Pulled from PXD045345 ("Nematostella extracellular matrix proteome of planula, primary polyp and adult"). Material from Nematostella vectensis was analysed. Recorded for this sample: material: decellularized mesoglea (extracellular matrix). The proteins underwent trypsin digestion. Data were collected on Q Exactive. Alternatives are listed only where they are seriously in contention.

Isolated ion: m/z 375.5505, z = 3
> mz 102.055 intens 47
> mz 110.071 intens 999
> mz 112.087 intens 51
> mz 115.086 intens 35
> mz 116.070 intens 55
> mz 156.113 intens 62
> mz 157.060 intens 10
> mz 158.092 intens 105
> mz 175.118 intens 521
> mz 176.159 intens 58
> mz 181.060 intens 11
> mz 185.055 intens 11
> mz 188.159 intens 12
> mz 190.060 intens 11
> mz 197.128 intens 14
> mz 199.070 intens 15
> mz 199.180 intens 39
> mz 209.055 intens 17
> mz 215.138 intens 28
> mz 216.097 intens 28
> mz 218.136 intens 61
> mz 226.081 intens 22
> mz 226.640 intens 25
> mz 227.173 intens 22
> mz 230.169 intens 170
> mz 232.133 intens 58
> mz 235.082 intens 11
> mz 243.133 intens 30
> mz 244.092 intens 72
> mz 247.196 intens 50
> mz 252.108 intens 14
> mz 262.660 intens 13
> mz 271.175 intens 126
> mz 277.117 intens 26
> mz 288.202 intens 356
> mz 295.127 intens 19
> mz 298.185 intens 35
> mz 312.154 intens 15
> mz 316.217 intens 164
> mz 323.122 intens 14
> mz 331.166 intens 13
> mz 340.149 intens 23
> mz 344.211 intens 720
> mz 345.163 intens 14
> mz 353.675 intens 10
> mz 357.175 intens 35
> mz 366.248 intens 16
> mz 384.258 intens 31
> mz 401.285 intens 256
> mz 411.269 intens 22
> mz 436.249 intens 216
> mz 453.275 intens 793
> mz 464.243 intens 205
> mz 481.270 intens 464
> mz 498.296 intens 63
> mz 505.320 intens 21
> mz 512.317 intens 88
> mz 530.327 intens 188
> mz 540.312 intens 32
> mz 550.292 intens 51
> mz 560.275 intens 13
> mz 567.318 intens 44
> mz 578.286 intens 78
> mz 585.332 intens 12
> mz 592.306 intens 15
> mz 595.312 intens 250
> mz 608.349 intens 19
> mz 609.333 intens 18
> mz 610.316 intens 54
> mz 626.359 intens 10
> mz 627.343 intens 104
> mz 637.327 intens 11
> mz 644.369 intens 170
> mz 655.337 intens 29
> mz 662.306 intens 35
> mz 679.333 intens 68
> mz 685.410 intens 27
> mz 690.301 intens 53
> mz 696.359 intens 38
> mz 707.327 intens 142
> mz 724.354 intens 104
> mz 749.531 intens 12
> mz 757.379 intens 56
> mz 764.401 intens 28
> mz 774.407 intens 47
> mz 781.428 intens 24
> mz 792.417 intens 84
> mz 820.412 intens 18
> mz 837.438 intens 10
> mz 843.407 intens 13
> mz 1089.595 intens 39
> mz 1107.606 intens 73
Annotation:
175.118,y1 +R
288.202,y2 +L
401.285,y3 +L
530.327,y4 +E
644.369,y5 +N
781.428,y6 +H
344.211,b1 +[+229.1629]-N
481.270,b2 +H
595.312,b3 +N
724.354,b4 +E
837.438,b5 +L
158.092,y1-NH3
271.175,y2-NH3
384.258,y3-NH3
512.317,y4-H2O
626.359,y5-H2O
627.343,y5-NH3
764.401,y6-NH3
464.243,b2-NH3
232.133,b2-H2O++
578.286,b3-NH3
707.327,b4-NH3
353.675,b4-H2O++
820.412,b5-NH3
316.217,a1
453.275,a2
567.318,a3
696.359,a4
199.180,internal LL-CO
215.138,internal EL-CO
216.097,internal NE-CO
226.081,internal NE-H2O
227.173,internal LL
243.133,internal EL
244.092,internal NE
252.108,internal HN
357.175,internal NEL
102.055,E immonium
110.071,H immonium
112.087,R-NH3 immonium
230.169,intact tag
What it could be:
#1 [+229.1629]-NHNELLR | confident
Modified residues: a TMT 6/10/11-plex tag on the N-terminus
Calculated mass: 1123.6301 Da
Mass error: -0.4 ppm
Bond coverage: 6 of 6
Source protein: Maestro heat-like repeat-containing protein family member 1 (NEMVEDRAFT_v1g89449, A7RPZ1)
Taxon: Nematostella vectensis